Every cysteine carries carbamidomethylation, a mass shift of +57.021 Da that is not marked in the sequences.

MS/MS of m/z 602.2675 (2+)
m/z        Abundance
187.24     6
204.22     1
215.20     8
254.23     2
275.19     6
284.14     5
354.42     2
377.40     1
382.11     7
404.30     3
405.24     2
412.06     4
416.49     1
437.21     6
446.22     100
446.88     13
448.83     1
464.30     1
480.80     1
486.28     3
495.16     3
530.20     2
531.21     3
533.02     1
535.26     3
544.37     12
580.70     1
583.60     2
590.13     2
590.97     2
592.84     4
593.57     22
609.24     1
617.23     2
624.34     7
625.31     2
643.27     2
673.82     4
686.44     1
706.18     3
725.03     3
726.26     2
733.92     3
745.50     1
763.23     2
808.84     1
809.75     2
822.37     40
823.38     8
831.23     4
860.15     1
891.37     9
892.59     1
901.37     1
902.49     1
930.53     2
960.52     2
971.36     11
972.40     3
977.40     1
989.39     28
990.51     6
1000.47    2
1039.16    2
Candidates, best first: {"TLS[+79.9663]PTGYEAGK": "very high, 99%"}
Formula: C49H79N12O21P | Calculated monoisotopic mass: 1202.5220 Da | Bonds covered: 5 of 10 | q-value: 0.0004
Ion assignments: {"y9-H3PO4^2": 446.22, "y8": 822.37, "y9": 989.39, "p-H2O^2": 593.57, "y9-H2O": 971.36, "y9-H3PO4": 891.37, "b2": 215.20, "y8 13C": 823.38, "y6": 624.34, "b3": 382.11, "y9 13C": 990.51, "y3": 275.19, "b3-H3PO4": 284.14, "y9^2": 495.16, "y4": 404.30, "y6 13C": 625.31, "b9-H3PO4": 902.49}

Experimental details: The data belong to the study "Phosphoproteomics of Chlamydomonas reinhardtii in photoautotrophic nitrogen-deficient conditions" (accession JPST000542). Recorded for this sample: organism: Chlamydomonas reinhardtii; material: cells; genotype: wild type; medium: photoautotrophic, nitrogen-deficient, air with 5% CO2. Digestion enzyme: trypsin. Instrument = LTQ Orbitrap. Fragment masses are of low resolution, good to about 0.5 m/z.